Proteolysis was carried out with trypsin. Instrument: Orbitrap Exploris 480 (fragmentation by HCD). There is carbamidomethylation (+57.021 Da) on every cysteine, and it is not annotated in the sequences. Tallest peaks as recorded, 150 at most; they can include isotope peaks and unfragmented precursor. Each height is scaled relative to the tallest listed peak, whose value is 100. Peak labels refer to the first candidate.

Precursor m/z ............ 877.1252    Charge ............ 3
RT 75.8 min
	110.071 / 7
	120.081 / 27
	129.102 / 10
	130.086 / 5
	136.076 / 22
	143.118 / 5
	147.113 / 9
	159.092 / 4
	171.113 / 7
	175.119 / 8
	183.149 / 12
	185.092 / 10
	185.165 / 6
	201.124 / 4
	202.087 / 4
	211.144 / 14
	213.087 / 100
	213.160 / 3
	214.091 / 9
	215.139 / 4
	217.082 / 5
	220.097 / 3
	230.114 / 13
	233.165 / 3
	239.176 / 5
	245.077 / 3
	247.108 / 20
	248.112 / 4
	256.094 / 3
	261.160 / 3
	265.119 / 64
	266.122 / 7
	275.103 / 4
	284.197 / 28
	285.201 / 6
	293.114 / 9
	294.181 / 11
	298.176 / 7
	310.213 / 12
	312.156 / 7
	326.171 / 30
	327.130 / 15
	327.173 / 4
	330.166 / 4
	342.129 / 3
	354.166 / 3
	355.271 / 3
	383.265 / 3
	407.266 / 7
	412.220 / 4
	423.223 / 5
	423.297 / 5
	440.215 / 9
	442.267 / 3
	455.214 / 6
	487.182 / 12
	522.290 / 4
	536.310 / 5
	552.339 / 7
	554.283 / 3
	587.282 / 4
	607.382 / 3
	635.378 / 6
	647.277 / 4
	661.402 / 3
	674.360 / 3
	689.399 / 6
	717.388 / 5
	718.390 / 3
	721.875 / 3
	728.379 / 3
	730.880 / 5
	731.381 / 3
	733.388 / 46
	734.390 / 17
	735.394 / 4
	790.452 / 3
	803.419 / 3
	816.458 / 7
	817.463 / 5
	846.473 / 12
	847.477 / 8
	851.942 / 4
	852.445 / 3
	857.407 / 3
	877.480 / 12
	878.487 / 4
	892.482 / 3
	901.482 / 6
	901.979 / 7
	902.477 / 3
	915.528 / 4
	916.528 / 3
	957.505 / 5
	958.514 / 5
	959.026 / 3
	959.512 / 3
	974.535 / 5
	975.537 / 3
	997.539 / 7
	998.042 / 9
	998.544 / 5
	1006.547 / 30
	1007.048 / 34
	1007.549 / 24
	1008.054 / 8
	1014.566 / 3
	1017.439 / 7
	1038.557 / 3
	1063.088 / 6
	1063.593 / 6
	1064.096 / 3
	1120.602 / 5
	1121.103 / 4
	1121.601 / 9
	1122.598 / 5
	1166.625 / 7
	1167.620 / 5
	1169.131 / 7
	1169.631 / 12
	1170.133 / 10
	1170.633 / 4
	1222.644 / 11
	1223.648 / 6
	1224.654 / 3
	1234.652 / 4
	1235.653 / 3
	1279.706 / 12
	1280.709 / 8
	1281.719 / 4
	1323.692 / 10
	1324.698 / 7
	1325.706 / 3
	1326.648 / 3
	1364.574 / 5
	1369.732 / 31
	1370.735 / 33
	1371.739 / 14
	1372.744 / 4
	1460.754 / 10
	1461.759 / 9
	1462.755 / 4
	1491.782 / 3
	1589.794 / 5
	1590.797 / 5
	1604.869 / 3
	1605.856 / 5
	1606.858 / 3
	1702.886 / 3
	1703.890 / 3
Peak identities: 147.113 (y1 +K), 294.181 (y2 +F), 407.266 (y3 +L), 522.290 (y4 +D), 733.388 (y6 +PN), 846.473 (y7 +L), 974.535 (y8 +Q), 1121.601 (y9 +F), 1222.644 (y10 +T), 1323.692 (y11 +T), 1460.754 (y12 +H), 730.880 (y12++), 1589.794 (y13 +E), 1702.886 (y14 +L), 851.942 (y14++), 901.482 (y15++ +V), 1006.547 (y17++ +PI), 1063.088 (y18++ +L), 1120.602 (y19++ +D), 1169.131 (y20++ +P), 293.114 (b2 +EY), 129.102 (y1-H2O), 130.086 (y1-NH3), 957.505 (y8-NH3), 721.875 (y12-H2O++), 997.539 (y17-H2O++), 275.103 (b2-H2O), 487.182 (b4-H2O), 265.119 (a2), 310.213 (PIV internal), 326.171 (PDL internal), 327.130 (PND internal), 423.223 (PDLP internal), 423.297 (LPIV internal), 440.215 (LPND internal), 536.310 (PDLPI internal), 552.339 (PIVLE internal), 587.282 (PNDLF internal), 635.378 (PDLPIV internal), 689.399 (PIVLEH internal), 110.071 (immonium H), 120.081 (immonium F), 136.076 (immonium Y), 266.122 (a2 M+1), 327.173 (PDL internal M+1), 731.381 (y12++ M+1), 734.390 (y6 M+1), 735.394 (y6 M+2), 847.477 (y7 M+1), 852.445 (y14++ M+1), 901.979 (y15++ M+1), 902.477 (y15++ M+2), 958.514 (y8-NH3 M+1), 959.512 (y8-NH3 M+2), 975.537 (y8 M+1), 998.042 (y17-H2O++ M+1), 998.544 (y17-H2O++ M+2), 1007.048 (y17++ M+1), 1007.549 (y17++ M+2), 1008.054 (y17++ M+3), 1063.593 (y18++ M+1), 1064.096 (y18++ M+2), 1121.103 (y19++ M+1), 1122.598 (y9 M+1), 1169.631 (y20++ M+1), 1170.133 (y20++ M+2), 1170.633 (y20++ M+3), 1223.648 (y10 M+1), 1224.654 (y10 M+2), 1324.698 (y11 M+1), 1325.706 (y11 M+2), 1461.759 (y12 M+1), 1462.755 (y12 M+2), 1590.797 (y13 M+1), 1703.890 (y14 M+1)
Proposed peptide: EYPDLPIVLEHTTFQLPNDLFK (0.99)
Mods: none | Precursor mass error: +2.4 ppm | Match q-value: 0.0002 | Order not shown by the fragments: E1-Y2, P6-I7, P17-N18
Likely interfering peptide: GLLVPDELVVSIVQDR, 2+, precursor 876.50. Ions: 171.113 (b2), 175.119 (y1), 284.197 (b3), 383.265 (b4), 717.388 (y6), 816.458 (y7), 915.528 (y8), 1369.732 (y12)